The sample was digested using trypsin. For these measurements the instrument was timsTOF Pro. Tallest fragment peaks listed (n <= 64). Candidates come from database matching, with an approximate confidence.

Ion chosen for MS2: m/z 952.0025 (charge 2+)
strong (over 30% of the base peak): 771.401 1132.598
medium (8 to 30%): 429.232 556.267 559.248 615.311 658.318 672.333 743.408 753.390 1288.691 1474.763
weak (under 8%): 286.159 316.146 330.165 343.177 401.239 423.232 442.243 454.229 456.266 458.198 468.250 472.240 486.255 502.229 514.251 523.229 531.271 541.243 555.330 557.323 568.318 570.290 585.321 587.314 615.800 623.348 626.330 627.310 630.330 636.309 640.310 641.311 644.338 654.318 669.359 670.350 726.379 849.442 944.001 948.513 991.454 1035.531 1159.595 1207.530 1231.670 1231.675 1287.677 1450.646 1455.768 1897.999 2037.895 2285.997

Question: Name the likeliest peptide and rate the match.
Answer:
* ITDVWGVPSPIDTVFTR [0.99]

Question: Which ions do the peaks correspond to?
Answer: 1132.598 -> y10, 771.401 -> b7, 672.333 -> b6, 1288.691 -> y12, 615.311 -> b5, 743.408 -> a7, 1474.763 -> y13, 753.390 -> b7-H2O, 429.232 -> b4, 502.229 -> TDVW internal, 401.239 -> a4, 948.513 -> y8, 330.165 -> b3, 587.314 -> a5, 1231.670 -> y11, 654.318 -> b6-H2O, 623.348 -> y5, 343.177 -> VWG internal, 644.338 -> a6, 458.198 -> DVWG internal, 423.232 -> y3, 442.243 -> VWGV internal